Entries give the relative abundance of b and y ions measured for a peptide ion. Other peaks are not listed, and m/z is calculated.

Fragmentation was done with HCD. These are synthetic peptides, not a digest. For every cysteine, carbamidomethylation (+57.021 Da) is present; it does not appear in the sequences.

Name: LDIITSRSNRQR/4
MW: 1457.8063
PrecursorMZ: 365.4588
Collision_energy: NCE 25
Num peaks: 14
175.119 1 y1
229.118 6 b2
287.164 1 y4^2
301.834 1 y7^3
303.178 1 y2
335.516 2 y8^3
342.202 1 b3
373.211 11 y9^3
410.906 52 y10^3
428.905 1 b11^3
449.248 100 y11^3
452.247 1 y7^2
502.771 12 y8^2
559.313 16 y9^2

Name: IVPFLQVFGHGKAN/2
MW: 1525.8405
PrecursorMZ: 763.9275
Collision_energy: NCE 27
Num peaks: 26
133.061 1 y1
204.098 1 y2
213.160 5 b2
310.213 1 b3
332.193 1 y3
389.214 3 y4
457.281 1 b4
526.273 1 y5
535.791 2 y10^2
570.365 1 b5
583.295 3 y6
609.325 1 y11^2
657.851 100 y12^2
662.382 1 b12^2
697.901 2 b13^2
698.424 2 b6
707.385 4 y13^2
730.363 6 y7
797.492 1 b7
829.432 3 y8
944.560 1 b8
957.490 4 y9
1070.574 3 y10
1138.641 1 b10
1217.643 2 y11
1314.695 10 y12

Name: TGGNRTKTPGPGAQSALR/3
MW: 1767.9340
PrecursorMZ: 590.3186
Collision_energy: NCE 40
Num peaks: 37
159.076 16 b2
175.119 41 y1
216.098 5 b3
287.669 1 y5^2
288.203 7 y2
330.141 3 b4
358.196 7 b7^2
359.240 11 y3
400.225 94 y8^2
408.720 33 b8^2
428.735 17 y9^2
446.272 41 y4
457.246 3 b9^2
477.262 32 y10^2
485.757 3 b10^2
486.242 19 b5
527.786 2 y11^2
562.794 1 b12^2
574.331 42 y5
587.290 10 b6
598.313 2 b13^2
642.357 1 y13^2
645.368 37 y6
662.342 2 b14^2
702.389 100 y7
705.858 1 b15^2
715.385 41 b7
741.376 1 b16^2
777.429 2 y15^2
799.442 80 y8
805.940 6 y16^2
816.432 21 b8
834.450 11 y17^2
856.464 89 y9
953.516 51 y10
970.506 14 b10
1054.564 3 y11

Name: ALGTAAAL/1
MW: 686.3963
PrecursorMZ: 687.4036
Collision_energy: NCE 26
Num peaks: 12
185.128 6 b2
203.139 8 y2
242.150 4 b3
274.176 6 y3
343.198 23 b4
345.213 13 y4
414.235 49 b5
446.261 6 y5
485.272 100 b6
503.282 15 y6
556.309 86 b7
616.366 2 y7

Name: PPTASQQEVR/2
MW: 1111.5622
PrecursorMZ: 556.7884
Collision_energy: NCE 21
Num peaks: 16
175.119 8 y1
195.113 5 b2
274.187 64 y2
296.160 2 b3
367.198 5 b4
454.230 2 b5
459.736 12 y8^2
508.262 100 y9^2
531.289 4 y4
659.347 2 y5
746.379 9 y6
817.416 2 y7
839.389 47 b8
918.464 10 y8
938.458 6 b9
1015.517 12 y9